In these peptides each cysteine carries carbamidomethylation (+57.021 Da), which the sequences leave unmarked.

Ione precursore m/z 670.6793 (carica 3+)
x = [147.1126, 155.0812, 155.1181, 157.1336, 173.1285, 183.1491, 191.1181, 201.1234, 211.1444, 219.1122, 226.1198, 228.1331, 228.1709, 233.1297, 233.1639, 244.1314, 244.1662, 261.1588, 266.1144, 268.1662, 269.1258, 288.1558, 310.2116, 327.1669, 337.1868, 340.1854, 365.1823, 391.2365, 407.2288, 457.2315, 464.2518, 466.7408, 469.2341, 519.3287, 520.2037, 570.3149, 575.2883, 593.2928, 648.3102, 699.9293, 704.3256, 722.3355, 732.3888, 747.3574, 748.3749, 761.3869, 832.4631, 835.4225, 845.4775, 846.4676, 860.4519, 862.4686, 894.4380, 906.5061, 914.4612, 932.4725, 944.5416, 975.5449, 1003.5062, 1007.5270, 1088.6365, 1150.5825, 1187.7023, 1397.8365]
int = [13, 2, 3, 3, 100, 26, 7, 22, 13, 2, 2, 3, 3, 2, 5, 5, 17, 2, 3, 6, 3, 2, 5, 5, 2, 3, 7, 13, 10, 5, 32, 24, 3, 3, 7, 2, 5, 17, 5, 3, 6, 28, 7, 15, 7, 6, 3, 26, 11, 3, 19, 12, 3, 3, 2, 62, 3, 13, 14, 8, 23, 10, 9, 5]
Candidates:
- VKDGFEALFAPLEEGPYK (very strong, 99%)
PTMs: none; Mass error: +0.7 ppm; Explained intensity: 47%; Backbone bonds with an ion: 10 of 17; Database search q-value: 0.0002; Source protein: Uncharacterized protein (DPMN_118122, A0A9D4JN80); Residues: 1585-1602; Protein's organism: Dreissena polymorpha; Residues the ladder does not order: V1-K2, D3-L8, P16-Y17
Peak identities:
mz,ion
147.11,y1
155.08,GP internal
191.12,FA-CO internal
211.14,b2-NH3
219.11,FA internal
228.17,b2
233.16,LF-CO internal
244.13,KD internal
261.16,LF internal
340.19,PLE internal
365.18,b7-H2O(2+)
407.23,y3
464.25,y4
466.74,y8(2+)
575.29,y5-H2O
593.29,y5
704.33,y6-H2O
722.34,y6
835.42,y7
860.45,b8
914.46,y8-H2O
932.47,y8
1003.51,y9
1007.53,b9
1150.58,y10
Probable second peptide in the scan: TVSGVNGPLVILDEVKFPK (3+, m/z 671.39): b2 201.12, y2 244.17, b3 288.16, y3 391.24, y4 519.33, y7 862.47, y8 975.54, y9 1088.64, y10 1187.70, y12 1397.84

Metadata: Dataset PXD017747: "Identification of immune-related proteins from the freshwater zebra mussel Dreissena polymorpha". The sample derives from Dreissena polymorpha. Proteolysis was carried out with trypsin. Instrument: Q Exactive HF.